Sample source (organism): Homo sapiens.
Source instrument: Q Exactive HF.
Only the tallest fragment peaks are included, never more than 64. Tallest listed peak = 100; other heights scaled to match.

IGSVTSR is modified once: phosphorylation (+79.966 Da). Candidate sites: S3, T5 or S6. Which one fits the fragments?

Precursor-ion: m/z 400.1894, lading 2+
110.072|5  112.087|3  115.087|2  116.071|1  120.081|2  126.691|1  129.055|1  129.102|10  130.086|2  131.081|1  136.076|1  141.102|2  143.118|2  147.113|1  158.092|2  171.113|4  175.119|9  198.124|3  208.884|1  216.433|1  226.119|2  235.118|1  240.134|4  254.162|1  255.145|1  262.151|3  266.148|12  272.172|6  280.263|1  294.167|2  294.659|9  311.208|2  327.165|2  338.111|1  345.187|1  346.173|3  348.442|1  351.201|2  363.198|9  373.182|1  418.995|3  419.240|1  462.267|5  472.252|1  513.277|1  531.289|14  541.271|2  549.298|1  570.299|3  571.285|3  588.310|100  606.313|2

On the basis of b3 at 338.111, y3 at 363.198 and y4 at 462.267, the site that fits is S3, not T5. The evidence from y2 at 262.151, y3 at 363.198 and y4 at 462.267 fits S3 and not S6. The site is S3, that is, IGS[+79.9663]VTSR.

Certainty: very high
Fragment assignments: 588.310: y6-98, 531.289: y5-98, 266.148: y5-98(2+), 363.198: y3, 175.119: y1, 294.659: y6-98(2+), 462.267: y4, 171.113: b2, 240.134: b3-98, 112.087: immonium R-17, 262.151: y2, 346.173: y3-17, 158.092: y1-17, 351.201: prec-98(2+), 143.118: a2, 345.187: y3-18, 338.111: b3